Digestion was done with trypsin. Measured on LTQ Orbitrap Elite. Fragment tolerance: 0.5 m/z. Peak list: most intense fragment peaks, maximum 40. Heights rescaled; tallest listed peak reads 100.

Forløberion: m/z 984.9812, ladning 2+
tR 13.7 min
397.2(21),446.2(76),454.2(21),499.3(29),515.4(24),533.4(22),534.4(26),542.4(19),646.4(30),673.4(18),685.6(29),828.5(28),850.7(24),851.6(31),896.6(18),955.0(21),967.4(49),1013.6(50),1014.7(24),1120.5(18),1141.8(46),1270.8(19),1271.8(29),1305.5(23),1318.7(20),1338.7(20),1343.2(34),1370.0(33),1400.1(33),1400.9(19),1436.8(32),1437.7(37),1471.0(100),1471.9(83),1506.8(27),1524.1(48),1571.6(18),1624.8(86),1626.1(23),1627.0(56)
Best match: AAEAGVAEEQYGFLSTPTK (0.99)
Mods: none
Formula: C87H133N21O31
Monoisotopic mass: 1967.9476 Da
Mass error: +0.1 ppm
Bond coverage: 11 of 18
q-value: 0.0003
Ion assignments: 446.2: y4, 499.3: b6, 515.4: y5-H2O, 533.4: y5, 542.4: a7, 646.4: y6, 828.5: b9, 850.7: y8, 1013.6: y9, 1014.7: y9 isotope, 1141.8: y10, 1270.8: y11, 1400.1: y12, 1436.8: b14, 1471.0: y13, 1471.9: y13 isotope, 1506.8: b15-NH3, 1524.1: b15, 1624.8: b16, 1627.0: y15